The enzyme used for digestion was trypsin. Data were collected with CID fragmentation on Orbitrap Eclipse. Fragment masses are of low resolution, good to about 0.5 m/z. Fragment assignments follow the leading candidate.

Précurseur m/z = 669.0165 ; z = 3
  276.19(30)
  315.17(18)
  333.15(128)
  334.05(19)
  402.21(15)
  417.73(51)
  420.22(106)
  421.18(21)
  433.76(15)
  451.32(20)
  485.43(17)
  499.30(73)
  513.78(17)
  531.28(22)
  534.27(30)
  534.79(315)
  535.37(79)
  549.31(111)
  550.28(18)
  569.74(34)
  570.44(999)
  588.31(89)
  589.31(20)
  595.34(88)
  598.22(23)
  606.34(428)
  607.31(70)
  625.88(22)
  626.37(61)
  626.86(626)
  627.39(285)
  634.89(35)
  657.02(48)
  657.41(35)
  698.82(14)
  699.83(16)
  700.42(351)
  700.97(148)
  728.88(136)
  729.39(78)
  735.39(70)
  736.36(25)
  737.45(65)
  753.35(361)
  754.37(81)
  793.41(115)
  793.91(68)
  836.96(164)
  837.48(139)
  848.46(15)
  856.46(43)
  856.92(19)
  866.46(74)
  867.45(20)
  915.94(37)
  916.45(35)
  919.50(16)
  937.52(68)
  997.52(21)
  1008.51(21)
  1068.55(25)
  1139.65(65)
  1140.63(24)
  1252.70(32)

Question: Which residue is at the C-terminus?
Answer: R = arginine.

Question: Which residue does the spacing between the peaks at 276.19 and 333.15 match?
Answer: The difference is 56.96, which corresponds to glycine (G), residue mass 57.02.

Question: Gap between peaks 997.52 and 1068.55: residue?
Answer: Gap 71.03: alanine (A), residue mass 71.04.

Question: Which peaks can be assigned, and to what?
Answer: y2 +TR (276.19); y3 +G (333.15); y4 +S (420.22); y5 +E (549.31); y6 +G (606.34); y7 +F (753.35); y8 +L (866.46); y9 +A (937.52); y10 +A (1008.51); y12^2 +PY (634.89); b4 (737.45); b6 +PY (997.52); b7 +A (1068.55); b7^2 (534.79); b8 +A (1139.65); b8^2 (570.44); b9 +L (1252.70); b9^2 (626.86); b10^2 +F (700.42); b11^2 +G (728.88); b12^2 +E (793.41); b13^2 +S (836.96); b15^2 +GT (915.94); y5-18 (531.28); y6-18 (588.31); y7-18 (735.39); y12-18^2 (625.88); b14-18^2 (856.46); y4 isotope (421.18); y5 isotope (550.28); y6-18 isotope (589.31); y6 isotope (607.31); y7 isotope (754.37); y8 isotope (867.45); b8 isotope (1140.63)

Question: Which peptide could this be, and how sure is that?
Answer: {"(tmtpro)-FVADPYAALFGESGTR": "99%"}

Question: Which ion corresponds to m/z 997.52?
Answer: m/z 997.52: b6, the first 6 residues (FVADPY), charge 1+.

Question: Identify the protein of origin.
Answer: Siderophore biosynthesis non-ribosomal peptide synthetase modules (KY5_3423, A0A291Q9R1), residues 1923 to 1938.

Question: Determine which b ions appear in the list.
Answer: b4, b6, b7, b8, b9, b10, b11, b12, b13 and b15.

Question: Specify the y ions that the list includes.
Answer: y2, y3, y4, y5, y6, y7, y8, y9, y10 and y12.